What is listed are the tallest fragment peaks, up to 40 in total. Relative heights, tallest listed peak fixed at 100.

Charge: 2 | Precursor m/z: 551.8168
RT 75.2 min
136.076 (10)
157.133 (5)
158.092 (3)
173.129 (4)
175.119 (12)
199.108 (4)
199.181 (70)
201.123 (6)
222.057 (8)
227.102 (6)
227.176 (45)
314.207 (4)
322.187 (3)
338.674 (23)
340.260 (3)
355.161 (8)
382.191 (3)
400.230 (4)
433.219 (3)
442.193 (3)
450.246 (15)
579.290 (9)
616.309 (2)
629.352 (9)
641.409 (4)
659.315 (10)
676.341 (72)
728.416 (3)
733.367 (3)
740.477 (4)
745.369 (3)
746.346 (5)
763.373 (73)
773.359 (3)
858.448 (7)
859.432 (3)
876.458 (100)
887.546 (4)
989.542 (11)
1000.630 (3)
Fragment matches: no ion series assigned
Top hit: no reliable match

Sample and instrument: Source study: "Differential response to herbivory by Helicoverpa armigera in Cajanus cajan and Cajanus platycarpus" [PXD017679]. The biological source of the sample is Cajanus cajan. Leaf proteomes of pod borer susceptible Cajanus cajan and resistant wild relative Cajanus platycarpus are compared after Helicoverpa armigera herbivory. The design likely includes control and herbivore-fed leaves at time points such as 96 h. The sample: material: leaf. Proteins were subjected to digestion with trypsin. Instrument = Q Exactive HF.